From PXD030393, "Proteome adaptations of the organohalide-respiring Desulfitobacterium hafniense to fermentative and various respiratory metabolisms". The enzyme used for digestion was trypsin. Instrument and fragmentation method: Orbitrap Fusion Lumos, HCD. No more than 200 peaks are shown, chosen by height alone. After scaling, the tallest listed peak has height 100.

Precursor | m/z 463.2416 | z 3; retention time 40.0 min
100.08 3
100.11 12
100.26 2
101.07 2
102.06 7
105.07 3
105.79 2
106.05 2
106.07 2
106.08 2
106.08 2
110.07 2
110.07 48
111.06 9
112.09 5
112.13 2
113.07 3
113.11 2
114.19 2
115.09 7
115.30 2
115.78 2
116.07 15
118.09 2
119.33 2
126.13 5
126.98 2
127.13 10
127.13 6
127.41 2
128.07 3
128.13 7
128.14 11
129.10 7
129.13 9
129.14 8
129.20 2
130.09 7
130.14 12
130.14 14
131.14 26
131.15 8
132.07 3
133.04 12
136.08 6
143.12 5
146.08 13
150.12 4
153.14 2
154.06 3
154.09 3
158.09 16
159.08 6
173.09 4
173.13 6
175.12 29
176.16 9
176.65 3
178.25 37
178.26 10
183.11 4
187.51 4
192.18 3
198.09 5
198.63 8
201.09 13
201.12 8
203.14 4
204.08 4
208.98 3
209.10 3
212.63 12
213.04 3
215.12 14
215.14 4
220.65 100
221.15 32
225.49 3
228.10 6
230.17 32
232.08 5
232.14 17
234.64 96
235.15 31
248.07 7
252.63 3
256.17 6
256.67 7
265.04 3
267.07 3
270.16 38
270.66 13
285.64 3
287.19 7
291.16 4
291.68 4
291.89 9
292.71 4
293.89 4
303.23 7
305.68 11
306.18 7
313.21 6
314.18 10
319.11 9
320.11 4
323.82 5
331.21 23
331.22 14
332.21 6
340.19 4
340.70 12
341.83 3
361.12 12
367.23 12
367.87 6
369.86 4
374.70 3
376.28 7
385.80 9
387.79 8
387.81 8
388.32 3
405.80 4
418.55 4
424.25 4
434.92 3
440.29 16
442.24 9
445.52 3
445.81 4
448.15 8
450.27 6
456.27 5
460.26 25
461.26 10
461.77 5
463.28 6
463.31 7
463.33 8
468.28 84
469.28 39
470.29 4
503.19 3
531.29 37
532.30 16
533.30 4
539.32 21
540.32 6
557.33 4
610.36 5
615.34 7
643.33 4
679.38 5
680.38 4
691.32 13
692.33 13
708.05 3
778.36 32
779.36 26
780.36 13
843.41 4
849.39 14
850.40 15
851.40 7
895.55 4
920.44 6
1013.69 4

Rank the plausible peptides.
(+229.16)-THAASC(+57.02)AQ(+0.98)VGR, 0.99

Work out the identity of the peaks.
110.07: imm(H) | 112.09: imm(R-NH3) | 126.13: reporter ion | 127.13: reporter ion | 127.13: reporter ion | 128.13: reporter ion | 128.14: reporter ion | 129.13: reporter ion | 129.14: reporter ion | 130.14: reporter ion | 130.14: reporter ion | 131.14: reporter ion | 131.15: reporter ion | 133.04: imm(C(cam)) | 158.09: y1-NH3 | 159.08: internal-AS | 173.09: internal-AQ(+0.98)-CO | 175.12: y1 | 201.09: internal-AQ(+0.98) | 204.08: internal-C(+57.02)A-CO | 209.10: internal-HA | 215.12: y2-NH3 | 230.17: intact tag | 232.08: internal-C(+57.02)A | 232.14: y2 | 234.64: b2^2 | 235.15: b2^2+i | 248.07: internal-SC(+57.02) | 270.16: b3^2 | 270.66: b3^2+i | 303.23: a1 | 305.68: b4^2 | 306.18: b4^2+i | 314.18: y3-NH3 | 319.11: internal-ASC(+57.02) | 320.11: internal-ASC(+57.02)+i | 331.21: y3 | 331.22: b1 | 332.21: y3+i | 340.19: b5-H2O^2 | 361.12: internal-C(+57.02)AQ(+0.98) | 440.29: a2 | 442.24: y4-H2O | 448.15: internal-SC(+57.02)AQ(+0.98) | 450.27: b2-H2O | 460.26: y4 | 461.26: y4+i | 468.28: b2 | 469.28: b2+i | 470.29: b2+2i | 531.29: y5 | 532.30: y5+i | 533.30: y5+2i | 539.32: b3 | 540.32: b3+i | 610.36: b4 | 679.38: b5-H2O | 680.38: b5-H2O+i | 691.32: y6 | 778.36: y7 | 779.36: y7+i | 780.36: y7+2i | 849.39: y8 | 920.44: y9

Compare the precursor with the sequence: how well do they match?
The calculated m/z is 463.2365, so the error is +11.0 ppm.

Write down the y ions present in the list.
y1, y2, y3, y4, y5, y6, y7, y8 and y9.

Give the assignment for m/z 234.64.
The identity of the m/z 234.64 peak is b2^2: the first 2 residues (TH), charge 2+.